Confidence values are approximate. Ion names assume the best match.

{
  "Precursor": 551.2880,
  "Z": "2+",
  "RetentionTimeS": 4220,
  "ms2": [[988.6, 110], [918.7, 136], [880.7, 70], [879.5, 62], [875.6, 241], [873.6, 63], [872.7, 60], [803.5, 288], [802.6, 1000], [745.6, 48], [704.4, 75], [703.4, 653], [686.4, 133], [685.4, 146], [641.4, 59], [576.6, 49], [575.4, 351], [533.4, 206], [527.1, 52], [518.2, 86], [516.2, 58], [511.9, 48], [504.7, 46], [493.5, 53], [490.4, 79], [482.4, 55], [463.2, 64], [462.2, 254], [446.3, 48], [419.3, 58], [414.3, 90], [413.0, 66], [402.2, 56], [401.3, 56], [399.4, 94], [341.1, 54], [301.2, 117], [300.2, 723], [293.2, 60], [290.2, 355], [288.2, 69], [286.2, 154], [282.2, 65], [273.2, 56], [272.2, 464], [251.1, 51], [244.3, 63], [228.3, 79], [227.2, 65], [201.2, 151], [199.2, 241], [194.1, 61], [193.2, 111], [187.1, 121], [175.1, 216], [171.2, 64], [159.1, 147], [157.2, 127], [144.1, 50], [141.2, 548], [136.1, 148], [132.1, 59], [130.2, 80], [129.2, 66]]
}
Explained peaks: 175.1 is y(1) +R; 290.2 is y(2) +D; 462.2 is y(4) +GD; 575.4 is y(5) +L; 288.2 is y(5) 2+; 703.4 is y(6) +Q; 802.6 is y(7) +V; 988.6 is y(8) +W; 300.2 is b(2) +LW; 399.4 is b(3) +V; 157.2 is y(1)-H2O; 685.4 is y(6)-H2O; 282.2 is b(2)-H2O; 272.2 is a(2); 159.1 is imm(W); 463.2 is y(4) iso1; 704.4 is y(6) iso1; 803.5 is y(7) iso1
Peptide call: LWVQLGDDR 0.99
Molecular formula: C49H76N14O15
Calculated monoisotopic mass: 1100.5615 Da
Error: -0.0 ppm
Share of listed intensity explained: 54%
Bond coverage: 7 of 8
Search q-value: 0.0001
Protein match: Uncharacterized protein (DR_0355, Q9RXF8)
Protein's organism: Deinococcus radiodurans
Order taken from the database: G6-D7

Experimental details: The protease used was trypsin. Fragmentation = HCD. Expect fragment mass errors of up to 0.5 m/z.